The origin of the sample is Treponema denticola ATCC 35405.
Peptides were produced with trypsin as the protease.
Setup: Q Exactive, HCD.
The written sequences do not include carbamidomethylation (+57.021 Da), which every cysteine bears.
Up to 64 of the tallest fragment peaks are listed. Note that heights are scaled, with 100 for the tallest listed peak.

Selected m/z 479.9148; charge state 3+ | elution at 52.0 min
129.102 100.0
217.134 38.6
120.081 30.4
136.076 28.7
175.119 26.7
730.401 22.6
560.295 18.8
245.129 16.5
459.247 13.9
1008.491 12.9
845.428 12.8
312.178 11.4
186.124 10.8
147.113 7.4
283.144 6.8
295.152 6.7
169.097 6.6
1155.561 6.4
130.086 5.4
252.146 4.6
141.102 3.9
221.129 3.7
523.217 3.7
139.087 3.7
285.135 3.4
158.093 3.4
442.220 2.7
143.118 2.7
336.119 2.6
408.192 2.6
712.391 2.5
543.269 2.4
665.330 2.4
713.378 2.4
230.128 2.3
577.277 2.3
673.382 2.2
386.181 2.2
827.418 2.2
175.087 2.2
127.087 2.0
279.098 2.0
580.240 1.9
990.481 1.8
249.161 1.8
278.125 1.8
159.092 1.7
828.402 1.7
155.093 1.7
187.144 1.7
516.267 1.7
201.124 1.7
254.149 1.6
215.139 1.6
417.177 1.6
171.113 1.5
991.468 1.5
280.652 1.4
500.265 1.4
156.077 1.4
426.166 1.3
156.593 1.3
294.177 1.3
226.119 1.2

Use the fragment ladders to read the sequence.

The neutral mass calculated from the precursor m/z 479.9148 and charge 3+ is 1436.723 Da.

y series from the C-terminal end, starting value H2O + H+ (19.018):
y1 175.119: +156.101 = R
y2 312.178: +137.059 = H
y3 459.247: +147.069 = F
y4 560.295: +101.048 = T
y5 673.382: +113.087 = L/I
y6 730.401: +57.019 = G
y7 845.428: +115.027 = D
y8 1008.491: +163.063 = Y
y9 1155.561: +147.070 = F
Remaining mass between the last y ion and MH+: 282.17 = an open gap

What the steps support is (282.17 Da)FYDGLTFHR; they leave the rest open. L is written for L/I.

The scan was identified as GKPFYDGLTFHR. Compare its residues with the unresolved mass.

GKP accounts for the 282.17 gap (calc. 282.169).
Calculated mass 1436.720 Da; observed 1436.723 Da.

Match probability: 98%
Assigned peaks: 120.081 immonium F; 136.076 immonium Y; 143.118 internal GL-CO; 156.593 y2++; 158.093 y1-NH3; 169.097 b2-NH3; 171.113 internal GL; 175.119 y1; 186.124 b2; 187.144 internal LT-CO; 215.139 internal LT; 217.134 internal PF-CO; 230.128 y3++; 245.129 internal PF; 279.098 internal YD; 280.652 y4++; 285.135 internal FH; 295.152 y2-NH3; 312.178 y2; 336.119 internal YDG; 386.181 internal TFH; 408.192 internal PFY; 426.166 internal FYD; 442.220 y3-NH3; 459.247 y3; 523.217 internal PFYD; 543.269 y4-NH3; 560.295 y4; 580.240 internal PFYDG; 673.382 y5; 712.391 y6-H2O; 713.378 y6-NH3; 730.401 y6; 827.418 y7-H2O; 828.402 y7-NH3; 845.428 y7; 990.481 y8-H2O; 991.468 y8-NH3; 1008.491 y8; 1155.561 y9